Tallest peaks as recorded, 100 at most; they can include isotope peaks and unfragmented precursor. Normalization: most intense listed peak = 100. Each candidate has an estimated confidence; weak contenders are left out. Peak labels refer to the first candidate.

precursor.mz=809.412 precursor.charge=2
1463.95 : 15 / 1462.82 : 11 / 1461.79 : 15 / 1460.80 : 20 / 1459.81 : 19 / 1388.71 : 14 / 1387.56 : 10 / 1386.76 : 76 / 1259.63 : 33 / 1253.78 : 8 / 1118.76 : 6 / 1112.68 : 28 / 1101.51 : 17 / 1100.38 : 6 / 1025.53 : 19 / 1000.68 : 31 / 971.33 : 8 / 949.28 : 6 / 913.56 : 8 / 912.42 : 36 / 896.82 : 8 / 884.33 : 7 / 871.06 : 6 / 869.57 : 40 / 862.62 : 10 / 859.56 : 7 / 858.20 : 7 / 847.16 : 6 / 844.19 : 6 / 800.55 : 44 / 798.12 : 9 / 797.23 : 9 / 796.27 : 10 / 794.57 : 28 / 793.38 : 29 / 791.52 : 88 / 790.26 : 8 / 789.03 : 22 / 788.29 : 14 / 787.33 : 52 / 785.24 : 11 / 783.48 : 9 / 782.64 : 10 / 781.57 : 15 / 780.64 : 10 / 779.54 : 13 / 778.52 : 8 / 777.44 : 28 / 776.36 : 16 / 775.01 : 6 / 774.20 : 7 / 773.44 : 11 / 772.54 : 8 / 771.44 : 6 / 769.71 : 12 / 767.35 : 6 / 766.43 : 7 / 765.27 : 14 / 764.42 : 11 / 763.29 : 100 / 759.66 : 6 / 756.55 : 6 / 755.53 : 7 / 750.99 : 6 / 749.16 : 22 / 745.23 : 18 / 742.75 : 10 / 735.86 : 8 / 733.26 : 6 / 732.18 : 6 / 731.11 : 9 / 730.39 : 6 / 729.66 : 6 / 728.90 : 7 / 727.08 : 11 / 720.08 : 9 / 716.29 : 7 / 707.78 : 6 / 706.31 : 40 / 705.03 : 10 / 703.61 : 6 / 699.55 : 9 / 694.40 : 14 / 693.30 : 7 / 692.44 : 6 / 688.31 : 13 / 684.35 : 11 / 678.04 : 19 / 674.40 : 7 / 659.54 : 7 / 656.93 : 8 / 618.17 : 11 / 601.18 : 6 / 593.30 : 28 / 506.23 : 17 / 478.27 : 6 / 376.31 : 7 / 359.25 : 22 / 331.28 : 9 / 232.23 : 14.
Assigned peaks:
m/z 232.23: y2
m/z 331.28: a1
m/z 359.25: b1
m/z 478.27: a2
m/z 506.23: b2
m/z 593.30: b3
m/z 601.18: y5-NH3
m/z 618.17: y5
m/z 688.31: b4-H2O
m/z 706.31: b4
m/z 749.16: y6
m/z 800.55: precursor-H2O^2
m/z 869.57: b5
m/z 912.42: y7
m/z 913.56: y7 iso1
m/z 1000.68: b6
m/z 1025.53: y8
m/z 1101.51: b7
m/z 1112.68: y9
m/z 1253.78: b8-H2O
m/z 1259.63: y10
m/z 1386.76: b9
m/z 1387.56: b9 iso1
Best match: [TMT6plex]-EFSIYMTK[Acetyl]DGR, confident, 99%
Mods: a TMT 6/10/11-plex tag on the N-terminus and acetylation on K8
Calculated mass: 1616.8071 Da
Intensity explained: 35%
Bonds covered: 8 of 10
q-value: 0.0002
Protein: Aspartate aminotransferase, mitochondrial (GOT2, P00505)
Residues: 397-407
Protein's organism: Homo sapiens
Order taken from the database: K8-D9, G10-R11

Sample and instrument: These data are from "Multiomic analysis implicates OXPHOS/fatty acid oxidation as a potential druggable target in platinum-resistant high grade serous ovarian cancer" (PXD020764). The sample was taken from Homo sapiens. Sample details: material: cells; health: high grade serous ovarian cancer; extract: acetyl-lysine peptide enrichment (acetylome); multiplexed conditions: cell line pairs (platinum-sensitive and resistant), carboplatin 8 h, 24 h or vehicle, plus bridge channel. Digested with trypsin. The mass spectrometer used was Orbitrap Fusion, with CID as the fragmentation method. MS2 resolution: low (0.5 m/z tolerance).